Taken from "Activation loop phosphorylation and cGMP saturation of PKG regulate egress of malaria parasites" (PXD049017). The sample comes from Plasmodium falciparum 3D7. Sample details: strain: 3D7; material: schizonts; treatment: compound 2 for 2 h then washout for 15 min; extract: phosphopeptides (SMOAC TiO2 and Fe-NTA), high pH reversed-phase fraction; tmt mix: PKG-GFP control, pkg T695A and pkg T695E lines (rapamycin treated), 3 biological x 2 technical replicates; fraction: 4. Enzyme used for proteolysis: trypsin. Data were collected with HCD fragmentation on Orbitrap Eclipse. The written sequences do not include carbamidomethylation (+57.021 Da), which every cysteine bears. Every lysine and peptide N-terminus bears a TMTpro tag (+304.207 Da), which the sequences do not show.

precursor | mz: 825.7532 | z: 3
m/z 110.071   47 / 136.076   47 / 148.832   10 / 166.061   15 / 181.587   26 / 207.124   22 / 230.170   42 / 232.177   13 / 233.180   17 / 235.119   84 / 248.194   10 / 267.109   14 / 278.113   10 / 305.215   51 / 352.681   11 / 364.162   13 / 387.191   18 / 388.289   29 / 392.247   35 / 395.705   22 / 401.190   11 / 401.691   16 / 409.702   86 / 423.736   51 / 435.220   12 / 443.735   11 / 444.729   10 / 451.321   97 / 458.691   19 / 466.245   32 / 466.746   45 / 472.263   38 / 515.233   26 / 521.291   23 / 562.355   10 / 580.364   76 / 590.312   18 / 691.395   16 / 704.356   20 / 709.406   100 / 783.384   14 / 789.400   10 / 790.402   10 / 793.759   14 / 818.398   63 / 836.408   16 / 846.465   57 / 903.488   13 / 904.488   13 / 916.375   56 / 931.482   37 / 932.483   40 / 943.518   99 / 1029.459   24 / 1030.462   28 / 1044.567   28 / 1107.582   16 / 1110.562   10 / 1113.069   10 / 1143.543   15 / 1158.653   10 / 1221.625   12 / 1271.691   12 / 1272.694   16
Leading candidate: SES[Phospho]NNLLLNYPHEEK (confidence 99%)
Formula: C93[13C]14H170N23[15N]4O37P
Matched intensity: 66%
Protein's organism: Plasmodium falciparum
Neutral mass: 2474.238 Da
Fragment annotation:
110.071,H immonium
136.076,Y immonium
207.124,internal PH-CO
235.119,internal PH
267.109,internal HE
278.113,internal NY
305.215,cleaved tag
364.162,internal PHE
392.247,b1
423.736,y4++
451.321,y1
472.263,y5++
521.291,b2
562.355,y2-H2O
580.364,y2
590.312,b3-H3PO4
691.395,y3-H2O
704.356,b4-H3PO4
709.406,y3
818.398,b5-H3PO4
846.465,y4
916.375,b5
931.482,b6-H3PO4
932.483,b6-H3PO4 M+1
943.518,y5
1029.459,b6
1030.462,b6 M+1
1044.567,b7-H3PO4
1271.691,b9-H3PO4
1272.694,b9-H3PO4 M+1